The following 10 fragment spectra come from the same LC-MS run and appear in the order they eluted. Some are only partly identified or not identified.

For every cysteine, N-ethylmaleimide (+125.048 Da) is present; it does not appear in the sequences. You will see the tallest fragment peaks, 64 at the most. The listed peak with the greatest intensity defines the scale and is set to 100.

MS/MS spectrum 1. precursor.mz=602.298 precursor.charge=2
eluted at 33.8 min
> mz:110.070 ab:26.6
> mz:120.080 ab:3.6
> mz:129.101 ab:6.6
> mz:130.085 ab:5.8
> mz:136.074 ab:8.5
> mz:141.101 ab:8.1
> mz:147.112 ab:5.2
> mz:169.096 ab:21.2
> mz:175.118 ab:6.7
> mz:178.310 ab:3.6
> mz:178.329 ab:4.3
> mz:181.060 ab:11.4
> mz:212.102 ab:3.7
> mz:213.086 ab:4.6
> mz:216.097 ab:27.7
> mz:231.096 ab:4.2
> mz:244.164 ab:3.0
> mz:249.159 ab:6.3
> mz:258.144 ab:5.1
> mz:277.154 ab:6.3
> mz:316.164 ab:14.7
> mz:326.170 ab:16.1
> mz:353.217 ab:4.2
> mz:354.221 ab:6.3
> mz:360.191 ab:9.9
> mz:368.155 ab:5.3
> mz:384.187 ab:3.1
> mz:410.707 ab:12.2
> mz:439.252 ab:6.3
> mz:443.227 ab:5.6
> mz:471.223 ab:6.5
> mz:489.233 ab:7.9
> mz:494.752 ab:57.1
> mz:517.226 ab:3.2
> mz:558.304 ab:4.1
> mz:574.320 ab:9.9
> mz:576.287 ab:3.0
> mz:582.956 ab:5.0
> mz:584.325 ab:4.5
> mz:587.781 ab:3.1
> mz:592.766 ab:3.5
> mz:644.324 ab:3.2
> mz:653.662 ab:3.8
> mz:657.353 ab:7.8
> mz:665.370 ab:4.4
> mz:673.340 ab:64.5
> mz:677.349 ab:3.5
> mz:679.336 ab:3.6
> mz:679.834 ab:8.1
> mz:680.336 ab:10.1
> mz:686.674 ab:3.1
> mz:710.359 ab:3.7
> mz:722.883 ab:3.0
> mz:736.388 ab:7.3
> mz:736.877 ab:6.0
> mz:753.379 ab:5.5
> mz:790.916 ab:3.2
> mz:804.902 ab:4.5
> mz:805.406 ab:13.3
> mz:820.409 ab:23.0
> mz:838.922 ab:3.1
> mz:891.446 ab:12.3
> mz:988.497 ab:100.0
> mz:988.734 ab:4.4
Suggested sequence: SQPAFPTYHR
Confidence: 0.99
Other contenders: none
Modified residues: none
Cleavages seen: 6 of 9
Labelled peaks:
| m/z | ion |
|---|---|
| 988.497 | y8 |
| 673.340 | y5 |
| 494.752 | y8²⁺ |
| 216.097 | b2 |
| 110.070 | immonium H |
| 820.409 | y6 |
| 169.096 | internal-PA |
| 316.164 | internal-PAF |
| 891.446 | y7 |
| 410.707 | y6²⁺ |
| 136.074 | immonium Y |
| 141.101 | internal-PA-CO |
| 175.118 | y1 |
| 120.080 | immonium F |
| 384.187 | b4 |
| 576.287 | y4 |

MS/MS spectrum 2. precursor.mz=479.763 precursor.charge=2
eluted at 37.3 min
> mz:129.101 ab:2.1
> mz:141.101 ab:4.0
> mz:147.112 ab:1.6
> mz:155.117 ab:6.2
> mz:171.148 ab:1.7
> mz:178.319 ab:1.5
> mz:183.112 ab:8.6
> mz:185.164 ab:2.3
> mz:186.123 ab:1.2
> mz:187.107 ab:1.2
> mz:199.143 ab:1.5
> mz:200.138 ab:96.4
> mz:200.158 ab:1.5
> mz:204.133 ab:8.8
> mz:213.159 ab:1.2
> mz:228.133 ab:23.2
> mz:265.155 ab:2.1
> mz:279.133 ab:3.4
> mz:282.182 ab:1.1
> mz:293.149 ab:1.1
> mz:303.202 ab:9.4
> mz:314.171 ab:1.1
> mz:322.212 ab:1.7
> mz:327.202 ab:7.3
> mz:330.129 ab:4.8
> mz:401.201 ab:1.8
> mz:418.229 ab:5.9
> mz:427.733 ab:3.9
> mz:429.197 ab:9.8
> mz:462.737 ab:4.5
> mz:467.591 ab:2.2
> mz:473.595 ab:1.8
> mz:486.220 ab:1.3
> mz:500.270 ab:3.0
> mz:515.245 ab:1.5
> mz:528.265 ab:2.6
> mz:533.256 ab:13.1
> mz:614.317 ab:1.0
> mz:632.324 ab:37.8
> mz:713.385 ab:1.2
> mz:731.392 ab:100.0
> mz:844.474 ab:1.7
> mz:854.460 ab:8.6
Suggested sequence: NIVVDDVGK
Confidence: 0.99
Other contenders: none
Modified residues: none
Cleavages seen: 8 of 8
Source protein: Salivary gland secretion 1 (FGENESH: predicted gene_14.135, A0A0K3CM42)
Organism: Rhodotorula toruloides
Labelled peaks:
| m/z | ion |
|---|---|
| 731.392 | y7 |
| 200.138 | a2 |
| 632.324 | y6 |
| 228.133 | b2 |
| 533.256 | y5 |
| 429.197 | internal-VVDD |
| 303.202 | y3 |
| 204.133 | y2 |
| 327.202 | b3 |
| 418.229 | y4 |
| 330.129 | internal-VDD |
| 185.164 | internal-IV-CO |
| 129.101 | y1-H2O |
| 401.201 | y4-NH3 |
| 844.474 | y8 |
| 171.148 | internal-VV-CO |
| 147.112 | y1 |
| 199.143 | internal-VV |
| 515.245 | y5-H2O |
| 713.385 | y7-H2O |
| 213.159 | internal-IV |
| 186.123 | y2-H2O |
| 187.107 | y2-NH3 |
| 314.171 | internal-VVD |
| 614.317 | y6-H2O |

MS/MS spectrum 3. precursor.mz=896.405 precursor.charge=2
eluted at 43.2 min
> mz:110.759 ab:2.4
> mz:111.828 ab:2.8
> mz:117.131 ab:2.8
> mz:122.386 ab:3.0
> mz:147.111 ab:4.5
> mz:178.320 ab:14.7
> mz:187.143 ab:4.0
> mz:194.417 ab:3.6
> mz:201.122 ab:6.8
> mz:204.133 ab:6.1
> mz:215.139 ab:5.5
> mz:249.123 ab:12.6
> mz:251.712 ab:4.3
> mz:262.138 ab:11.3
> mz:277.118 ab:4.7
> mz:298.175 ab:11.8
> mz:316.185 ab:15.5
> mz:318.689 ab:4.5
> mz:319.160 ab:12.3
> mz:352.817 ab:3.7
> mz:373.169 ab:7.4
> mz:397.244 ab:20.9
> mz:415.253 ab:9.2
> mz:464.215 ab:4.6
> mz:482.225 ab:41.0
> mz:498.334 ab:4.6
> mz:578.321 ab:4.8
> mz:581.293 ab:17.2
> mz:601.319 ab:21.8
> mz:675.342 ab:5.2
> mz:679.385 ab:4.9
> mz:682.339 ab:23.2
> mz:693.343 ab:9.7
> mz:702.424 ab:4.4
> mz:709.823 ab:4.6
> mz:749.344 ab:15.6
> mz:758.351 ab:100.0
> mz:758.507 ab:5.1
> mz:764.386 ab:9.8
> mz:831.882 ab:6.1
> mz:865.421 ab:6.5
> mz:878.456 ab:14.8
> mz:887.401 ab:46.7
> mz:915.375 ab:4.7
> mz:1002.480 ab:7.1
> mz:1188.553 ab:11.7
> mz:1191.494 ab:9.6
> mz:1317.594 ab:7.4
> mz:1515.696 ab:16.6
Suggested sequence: EFPTEGEHTYPIEDK
Confidence: 0.99
Other contenders: none
Modified residues: none
Cleavages seen: 11 of 14
Source protein: 3-methyl-2-oxobutanoate hydroxymethyltransferase (FGENESH: predicted gene_1.69, A0A0K3C5U5)
Organism: Rhodotorula toruloides
Labelled peaks:
| m/z | ion |
|---|---|
| 758.351 | y13²⁺ |
| 887.401 | precursor-H2O²⁺ |
| 601.319 | y5 |
| 1515.696 | y13 |
| 749.344 | y13-H2O²⁺ |
| 249.123 | a2 |
| 1188.553 | y10 |
| 262.138 | y2 |
| 764.386 | y6 |
| 1191.494 | b10 |
| 1317.594 | y11 |
| 373.169 | y3-H2O |
| 1002.480 | y8 |
| 865.421 | y7 |
| 831.882 | y14²⁺ |
| 277.118 | b2 |
| 709.823 | y12²⁺ |
| 147.111 | y1 |

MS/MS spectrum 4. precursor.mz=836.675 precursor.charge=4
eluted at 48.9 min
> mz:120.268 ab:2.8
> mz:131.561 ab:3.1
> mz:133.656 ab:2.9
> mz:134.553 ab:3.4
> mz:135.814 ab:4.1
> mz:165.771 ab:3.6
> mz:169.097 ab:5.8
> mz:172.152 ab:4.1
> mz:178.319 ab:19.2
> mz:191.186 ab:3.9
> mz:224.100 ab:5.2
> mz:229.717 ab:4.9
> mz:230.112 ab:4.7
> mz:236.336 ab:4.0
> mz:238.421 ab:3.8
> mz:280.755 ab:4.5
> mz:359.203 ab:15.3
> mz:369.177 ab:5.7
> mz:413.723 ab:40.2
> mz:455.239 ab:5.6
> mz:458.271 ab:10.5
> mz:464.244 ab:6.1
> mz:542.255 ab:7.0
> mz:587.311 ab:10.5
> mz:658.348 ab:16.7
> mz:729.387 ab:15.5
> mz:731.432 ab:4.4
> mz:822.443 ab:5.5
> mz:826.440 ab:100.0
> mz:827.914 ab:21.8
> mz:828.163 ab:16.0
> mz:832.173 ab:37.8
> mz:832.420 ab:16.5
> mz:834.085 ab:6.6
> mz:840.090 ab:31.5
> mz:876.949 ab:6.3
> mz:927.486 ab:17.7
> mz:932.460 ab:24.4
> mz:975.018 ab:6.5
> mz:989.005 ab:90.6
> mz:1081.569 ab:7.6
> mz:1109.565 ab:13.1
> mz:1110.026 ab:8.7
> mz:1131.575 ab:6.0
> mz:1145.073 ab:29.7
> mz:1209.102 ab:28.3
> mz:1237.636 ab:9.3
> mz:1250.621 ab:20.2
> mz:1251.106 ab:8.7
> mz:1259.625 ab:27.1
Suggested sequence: APTRPEAVSTASTESLHQLPSGAQTPAAEVPSR
Confidence: 0.90
Other contenders: none
Modified residues: none
Cleavages seen: 15 of 32
Labelled peaks:
| m/z | ion |
|---|---|
| 826.440 | y8 |
| 989.005 | b19²⁺ |
| 413.723 | y8²⁺ |
| 832.173 | precursor-H2O⁴⁺ |
| 840.090 | b25³⁺ |
| 1145.073 | b23²⁺ |
| 1209.102 | b24²⁺ |
| 1259.625 | b25²⁺ |
| 932.460 | b18²⁺ |
| 1250.621 | b25-H2O²⁺ |
| 927.486 | y9 |
| 658.348 | y6 |
| 832.420 | precursor-NH3⁴⁺ |
| 729.387 | y7 |
| 359.203 | y3 |
| 1109.565 | b22²⁺ |
| 458.271 | y4 |
| 587.311 | y5 |
| 1251.106 | b25-NH3²⁺ |
| 1081.569 | b11 |
| 542.255 | internal-PSGAQT |
| 464.244 | y9²⁺ |
| 169.097 | b2 |
| 369.177 | internal-PAAE |
| 455.239 | b9²⁺ |
| 822.443 | b8 |
| 230.112 | internal-QT |

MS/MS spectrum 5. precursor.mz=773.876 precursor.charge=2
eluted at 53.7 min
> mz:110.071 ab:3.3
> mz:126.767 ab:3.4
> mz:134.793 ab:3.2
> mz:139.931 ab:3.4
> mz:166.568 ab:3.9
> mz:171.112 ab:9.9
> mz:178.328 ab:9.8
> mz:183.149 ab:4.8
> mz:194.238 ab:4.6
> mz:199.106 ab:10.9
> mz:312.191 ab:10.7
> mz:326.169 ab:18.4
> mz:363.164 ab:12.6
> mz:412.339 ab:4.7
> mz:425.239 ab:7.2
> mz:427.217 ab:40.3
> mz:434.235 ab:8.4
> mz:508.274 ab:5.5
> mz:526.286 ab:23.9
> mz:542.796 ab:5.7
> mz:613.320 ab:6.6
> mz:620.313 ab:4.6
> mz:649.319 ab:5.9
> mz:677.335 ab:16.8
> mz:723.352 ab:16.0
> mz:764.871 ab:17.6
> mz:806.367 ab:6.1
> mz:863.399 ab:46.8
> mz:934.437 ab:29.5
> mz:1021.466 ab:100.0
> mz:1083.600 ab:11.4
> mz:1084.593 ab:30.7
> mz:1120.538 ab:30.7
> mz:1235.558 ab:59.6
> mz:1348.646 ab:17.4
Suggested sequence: TPIDVSAGEGWTTGR
Confidence: 0.99
Other contenders: none
Modified residues: none
Cleavages seen: 10 of 14
Labelled peaks:
| m/z | ion |
|---|---|
| 1021.466 | y10 |
| 1235.558 | y12 |
| 863.399 | y8 |
| 427.217 | b4 |
| 1120.538 | y11 |
| 934.437 | y9 |
| 526.286 | b5 |
| 326.169 | internal-PID |
| 764.871 | precursor-H2O²⁺ |
| 1348.646 | y13 |
| 677.335 | y6 |
| 723.352 | y14²⁺ |
| 199.106 | b2 |
| 312.191 | b3 |
| 171.112 | a2 |
| 434.235 | y4 |
| 425.239 | internal-PIDV |
| 613.320 | b6 |
| 508.274 | b5-H2O |
| 620.313 | y5 |

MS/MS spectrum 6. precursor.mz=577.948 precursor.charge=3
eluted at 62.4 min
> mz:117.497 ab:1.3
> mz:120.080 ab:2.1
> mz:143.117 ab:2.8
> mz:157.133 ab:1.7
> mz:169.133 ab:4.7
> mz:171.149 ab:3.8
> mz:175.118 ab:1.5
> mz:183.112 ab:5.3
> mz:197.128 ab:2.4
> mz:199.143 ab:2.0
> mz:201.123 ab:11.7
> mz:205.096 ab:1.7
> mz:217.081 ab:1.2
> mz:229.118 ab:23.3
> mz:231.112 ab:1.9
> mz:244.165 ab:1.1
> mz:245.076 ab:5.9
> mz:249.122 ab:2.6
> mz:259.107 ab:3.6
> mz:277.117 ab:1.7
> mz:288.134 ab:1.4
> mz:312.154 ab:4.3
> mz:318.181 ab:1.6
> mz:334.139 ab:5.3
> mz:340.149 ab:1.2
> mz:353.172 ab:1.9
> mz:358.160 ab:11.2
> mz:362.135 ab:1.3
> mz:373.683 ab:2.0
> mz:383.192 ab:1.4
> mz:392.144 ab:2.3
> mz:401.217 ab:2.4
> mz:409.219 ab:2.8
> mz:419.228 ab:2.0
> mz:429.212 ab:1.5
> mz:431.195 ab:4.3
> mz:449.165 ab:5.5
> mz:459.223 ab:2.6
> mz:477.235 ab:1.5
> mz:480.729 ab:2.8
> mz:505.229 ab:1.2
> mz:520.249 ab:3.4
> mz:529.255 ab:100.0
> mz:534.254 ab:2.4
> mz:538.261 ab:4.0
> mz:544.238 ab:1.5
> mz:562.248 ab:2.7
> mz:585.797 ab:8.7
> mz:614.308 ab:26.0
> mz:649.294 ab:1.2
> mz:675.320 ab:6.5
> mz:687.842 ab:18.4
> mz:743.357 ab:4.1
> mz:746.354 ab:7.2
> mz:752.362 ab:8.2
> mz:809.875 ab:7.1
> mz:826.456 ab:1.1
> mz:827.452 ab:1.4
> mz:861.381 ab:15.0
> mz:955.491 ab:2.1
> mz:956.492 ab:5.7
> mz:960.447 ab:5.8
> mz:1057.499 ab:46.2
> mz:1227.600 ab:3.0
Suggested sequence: LDEFGLPVDAHEYAR
Confidence: 0.99
Other contenders: none
Modified residues: none
Cleavages seen: 13 of 14
Labelled peaks:
| m/z | ion |
|---|---|
| 529.255 | y9²⁺ |
| 1057.499 | y9 |
| 614.308 | y11²⁺ |
| 229.118 | b2 |
| 687.842 | y12²⁺ |
| 861.381 | y7 |
| 201.123 | a2 |
| 358.160 | b3 |
| 585.797 | y10²⁺ |
| 752.362 | y13²⁺ |
| 746.354 | y6 |
| 809.875 | y14²⁺ |
| 675.320 | y5 |
| 245.076 | internal-DE |
| 960.447 | y8 |
| 449.165 | internal-DEFG |
| 334.139 | internal-EFG |
| 169.133 | internal-PV-CO |
| 431.195 | y7²⁺ |
| 312.154 | internal-PVD |
| 743.357 | y13-H2O²⁺ |
| 538.261 | y4 |
| 259.107 | internal-EF-H2O |
| 520.249 | y4-H2O |
| 1227.600 | y11 |
| 480.729 | y8²⁺ |
| 409.219 | y3 |
| 562.248 | b5 |
| 249.122 | internal-EF-CO |
| 534.254 | a5 |
| 197.128 | internal-PV |
| 392.144 | internal-DEF |
| 120.080 | immonium F |
| 373.683 | y6²⁺ |
| 277.117 | internal-EF |
| 205.096 | internal-FG |
| 318.181 | internal-FGL |
| 544.238 | b5-H2O |
| 477.235 | a4 |
| 175.118 | y1 |
| 383.192 | internal-PVDA |
| 340.149 | b3-H2O |
| 505.229 | b4 |
| 217.081 | internal-DE-CO |
| 649.294 | internal-PVDAHE |

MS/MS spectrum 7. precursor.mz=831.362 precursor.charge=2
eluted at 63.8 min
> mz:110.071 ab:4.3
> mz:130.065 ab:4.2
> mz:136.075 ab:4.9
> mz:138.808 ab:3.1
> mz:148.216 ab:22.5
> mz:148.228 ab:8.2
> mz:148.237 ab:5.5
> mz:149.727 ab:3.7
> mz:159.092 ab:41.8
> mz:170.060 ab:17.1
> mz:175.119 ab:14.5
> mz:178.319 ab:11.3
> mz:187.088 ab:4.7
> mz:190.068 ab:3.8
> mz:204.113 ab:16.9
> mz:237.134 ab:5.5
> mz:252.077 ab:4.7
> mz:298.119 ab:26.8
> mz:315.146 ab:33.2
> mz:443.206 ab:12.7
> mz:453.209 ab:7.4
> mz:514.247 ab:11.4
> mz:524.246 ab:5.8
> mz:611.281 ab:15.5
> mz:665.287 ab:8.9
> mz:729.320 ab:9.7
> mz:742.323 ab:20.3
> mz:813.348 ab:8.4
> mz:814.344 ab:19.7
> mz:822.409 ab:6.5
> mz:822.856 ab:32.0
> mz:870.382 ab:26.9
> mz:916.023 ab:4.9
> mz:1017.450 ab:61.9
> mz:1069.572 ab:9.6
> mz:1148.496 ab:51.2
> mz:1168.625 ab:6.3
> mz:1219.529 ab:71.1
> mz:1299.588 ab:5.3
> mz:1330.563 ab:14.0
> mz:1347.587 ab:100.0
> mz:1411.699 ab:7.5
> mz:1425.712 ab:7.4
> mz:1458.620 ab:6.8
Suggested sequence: WQQAMFQMSAYDR
Confidence: 0.99
Other contenders: none
Modified residues: none
Cleavages seen: 10 of 12
Labelled peaks:
| m/z | ion |
|---|---|
| 1347.587 | y11 |
| 1219.529 | y10 |
| 1017.450 | y8 |
| 1148.496 | y9 |
| 159.092 | immonium W |
| 315.146 | b2 |
| 822.856 | precursor-NH3²⁺ |
| 870.382 | y7 |
| 298.119 | b2-NH3 |
| 742.323 | y6 |
| 611.281 | y5 |
| 175.119 | y1 |
| 1330.563 | y11-NH3 |
| 443.206 | b3 |
| 514.247 | b4 |
| 729.320 | y12-H2O²⁺ |
| 665.287 | y11-H2O²⁺ |
| 453.209 | y3 |
| 1458.620 | y12-NH3 |
| 524.246 | y4 |
| 136.075 | immonium Y |

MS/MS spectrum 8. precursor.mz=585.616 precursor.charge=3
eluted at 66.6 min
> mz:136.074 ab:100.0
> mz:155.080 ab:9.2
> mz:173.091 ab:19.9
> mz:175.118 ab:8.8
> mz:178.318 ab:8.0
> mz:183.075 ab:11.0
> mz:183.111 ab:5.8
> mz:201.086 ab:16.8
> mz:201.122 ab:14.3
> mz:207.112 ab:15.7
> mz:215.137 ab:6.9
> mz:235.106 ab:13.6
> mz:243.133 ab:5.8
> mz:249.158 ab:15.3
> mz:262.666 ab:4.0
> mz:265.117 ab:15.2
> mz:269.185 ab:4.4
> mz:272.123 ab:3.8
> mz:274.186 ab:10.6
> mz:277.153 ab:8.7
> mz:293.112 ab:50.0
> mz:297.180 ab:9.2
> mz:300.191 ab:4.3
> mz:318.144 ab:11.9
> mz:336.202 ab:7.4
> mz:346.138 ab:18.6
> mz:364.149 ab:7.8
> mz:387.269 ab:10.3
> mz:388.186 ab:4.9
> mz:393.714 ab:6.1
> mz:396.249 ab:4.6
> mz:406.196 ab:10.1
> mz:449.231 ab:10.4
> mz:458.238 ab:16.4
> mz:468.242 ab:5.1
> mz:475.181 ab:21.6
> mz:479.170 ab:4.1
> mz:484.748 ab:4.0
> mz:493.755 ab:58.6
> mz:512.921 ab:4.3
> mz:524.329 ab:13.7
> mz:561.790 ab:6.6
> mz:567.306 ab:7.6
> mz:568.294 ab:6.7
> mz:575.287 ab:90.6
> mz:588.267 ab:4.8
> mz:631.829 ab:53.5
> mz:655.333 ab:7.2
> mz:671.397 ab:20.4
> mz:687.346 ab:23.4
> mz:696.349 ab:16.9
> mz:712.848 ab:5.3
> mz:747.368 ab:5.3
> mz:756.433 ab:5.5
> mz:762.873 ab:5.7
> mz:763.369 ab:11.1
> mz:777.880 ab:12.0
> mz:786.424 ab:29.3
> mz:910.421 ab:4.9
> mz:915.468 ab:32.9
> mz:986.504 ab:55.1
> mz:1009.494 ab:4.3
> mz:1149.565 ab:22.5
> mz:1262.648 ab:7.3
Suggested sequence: EAYELYAEDFHIVR
Confidence: 0.99
Other contenders: none
Modified residues: none
Cleavages seen: 12 of 13
Labelled peaks:
| m/z | ion |
|---|---|
| 136.074 | immonium Y |
| 575.287 | y9²⁺ |
| 493.755 | y8²⁺ |
| 986.504 | y8 |
| 631.829 | y10²⁺ |
| 293.112 | internal-YE |
| 915.468 | y7 |
| 786.424 | y6 |
| 687.346 | y11-H2O²⁺ |
| 1149.565 | y9 |
| 475.181 | b4-H2O |
| 671.397 | y5 |
| 173.091 | a2 |
| 346.138 | b3-H2O |
| 696.349 | y11²⁺ |
| 201.086 | b2 |
| 458.238 | y7²⁺ |
| 207.112 | internal-AY-CO |
| 249.158 | internal-LY-CO |
| 265.117 | internal-YE-CO |
| 524.329 | y4 |
| 235.106 | internal-AY |
| 777.880 | y12²⁺ |
| 183.075 | b2-H2O |
| 274.186 | y2 |
| 449.231 | y7-H2O²⁺ |
| 387.269 | y3 |
| 406.196 | internal-YEL |
| 175.118 | y1 |
| 277.153 | internal-LY |
| 364.149 | b3 |
| 336.202 | y5²⁺ |
| 1262.648 | y10 |
| 215.137 | internal-EL-CO |
| 393.714 | y6²⁺ |
| 243.133 | internal-EL |
| 388.186 | internal-YEL-H2O |
| 588.267 | b5-H2O |
| 262.666 | y4²⁺ |
| 484.748 | y8-H2O²⁺ |

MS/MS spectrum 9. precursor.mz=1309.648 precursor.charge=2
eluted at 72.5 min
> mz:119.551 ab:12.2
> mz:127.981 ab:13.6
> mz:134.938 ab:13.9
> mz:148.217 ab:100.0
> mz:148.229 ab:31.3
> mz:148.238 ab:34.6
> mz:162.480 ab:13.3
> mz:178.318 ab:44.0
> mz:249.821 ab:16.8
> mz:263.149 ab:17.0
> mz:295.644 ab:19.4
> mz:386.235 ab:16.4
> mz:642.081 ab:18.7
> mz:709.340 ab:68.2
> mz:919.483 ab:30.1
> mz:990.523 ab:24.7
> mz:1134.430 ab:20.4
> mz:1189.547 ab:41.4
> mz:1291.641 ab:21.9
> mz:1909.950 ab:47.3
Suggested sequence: ESRTVSTENNAPQTLAPIPYDTTI
Confidence: 0.60
Other contenders: something else (0.40)
Labelled peaks:
| m/z | ion |
|---|---|
| 709.340 | y6 |
| 1909.950 | b18 |
| 1189.547 | b11 |
| 919.483 | y8 |
| 990.523 | y9 |

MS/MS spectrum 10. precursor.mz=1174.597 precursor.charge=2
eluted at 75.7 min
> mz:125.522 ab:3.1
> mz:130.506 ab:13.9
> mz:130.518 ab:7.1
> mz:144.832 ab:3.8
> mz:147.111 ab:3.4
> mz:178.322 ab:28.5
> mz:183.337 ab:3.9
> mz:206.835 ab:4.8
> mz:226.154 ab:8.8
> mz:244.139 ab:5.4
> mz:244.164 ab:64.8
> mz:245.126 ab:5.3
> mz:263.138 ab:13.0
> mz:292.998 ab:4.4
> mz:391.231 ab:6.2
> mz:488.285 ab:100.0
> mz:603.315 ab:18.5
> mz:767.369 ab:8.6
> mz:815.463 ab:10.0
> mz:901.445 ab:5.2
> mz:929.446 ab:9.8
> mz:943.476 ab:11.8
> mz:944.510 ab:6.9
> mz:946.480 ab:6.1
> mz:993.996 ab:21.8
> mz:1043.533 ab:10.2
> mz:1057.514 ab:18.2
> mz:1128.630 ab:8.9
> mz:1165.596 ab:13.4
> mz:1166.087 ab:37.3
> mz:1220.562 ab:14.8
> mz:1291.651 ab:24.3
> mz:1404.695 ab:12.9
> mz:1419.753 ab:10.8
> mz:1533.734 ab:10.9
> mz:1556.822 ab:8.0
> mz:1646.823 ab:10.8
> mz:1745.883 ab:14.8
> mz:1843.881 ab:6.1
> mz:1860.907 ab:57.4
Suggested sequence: VYVTSQNHQYALELVDPFPK
Confidence: 0.99
Other contenders: none
Modified residues: none
Cleavages seen: 15 of 19
Labelled peaks:
| m/z | ion |
|---|---|
| 488.285 | y4 |
| 244.164 | y2 |
| 1860.907 | b16 |
| 1166.087 | precursor-NH3²⁺ |
| 993.996 | y17²⁺ |
| 603.315 | y5 |
| 1057.514 | b9 |
| 1220.562 | b10 |
| 1745.883 | b15 |
| 1165.596 | precursor-H2O²⁺ |
| 263.138 | b2 |
| 1404.695 | b12 |
| 943.476 | y16²⁺ |
| 1533.734 | b13 |
| 1646.823 | b14 |
| 1419.753 | y12 |
| 1043.533 | y18²⁺ |
| 815.463 | y7 |
| 929.446 | b8 |
| 1128.630 | y10 |
| 226.154 | y2-H2O |
| 767.369 | b13²⁺ |
| 1556.822 | y13 |
| 944.510 | y8 |
| 391.231 | y3 |
| 1843.881 | b16-NH3 |
| 245.126 | b2-H2O |
| 147.111 | y1 |

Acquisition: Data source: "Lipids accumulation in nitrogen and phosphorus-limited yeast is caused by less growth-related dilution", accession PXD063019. The study's record names Yarrowia lipolytica and Rhodotorula toruloides. Conditions of this sample: strain: IFO0880; material: cells; method: label-free data-dependent acquisition, Orbitrap Fusion Lumos. Digestion was done with trypsin. Dissociation method: HCD.